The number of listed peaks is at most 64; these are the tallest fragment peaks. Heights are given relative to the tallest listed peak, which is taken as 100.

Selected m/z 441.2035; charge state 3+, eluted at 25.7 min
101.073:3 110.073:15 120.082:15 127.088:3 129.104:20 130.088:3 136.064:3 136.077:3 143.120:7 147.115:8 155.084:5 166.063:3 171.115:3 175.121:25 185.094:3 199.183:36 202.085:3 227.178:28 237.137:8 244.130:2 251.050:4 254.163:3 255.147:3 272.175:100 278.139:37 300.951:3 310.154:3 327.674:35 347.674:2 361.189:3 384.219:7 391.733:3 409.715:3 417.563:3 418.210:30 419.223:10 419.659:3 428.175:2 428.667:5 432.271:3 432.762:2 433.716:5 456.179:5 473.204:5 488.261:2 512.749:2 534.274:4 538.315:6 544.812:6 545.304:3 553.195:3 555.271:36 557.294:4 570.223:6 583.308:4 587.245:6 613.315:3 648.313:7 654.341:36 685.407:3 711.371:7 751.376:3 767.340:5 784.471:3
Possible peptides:
* KDDNNSNFDPR (0.99)
Chemical formula: C53H80N18O22; Monoisotopic mass: 1320.5695 Da; Precursor mass error: +14.5 ppm; Share of listed intensity explained: 29%; Cleavages seen: 7 of 10; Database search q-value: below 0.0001; Measured neutral mass: 1320.589 Da; Order not shown by the fragments: K1-D2, D3-N4, F8-D9
Explained peaks:
  175.121 y_1
  272.175 y_2
  534.274 y_4
  648.313 y_5
  244.130 b_2
  473.204 b_4
  587.245 b_5
  254.163 y_2-H2O
  255.147 y_2-NH3
  456.179 b_4-NH3
  570.223 b_5-NH3
  120.082 imm(F)

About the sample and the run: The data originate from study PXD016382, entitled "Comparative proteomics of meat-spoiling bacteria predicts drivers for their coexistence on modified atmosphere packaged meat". Recorded for this sample: material: bacterial cells; medium: meat simulation medium; time: exponential growth phase. Enzyme: trypsin. Setup: Q Exactive HF-X, HCD.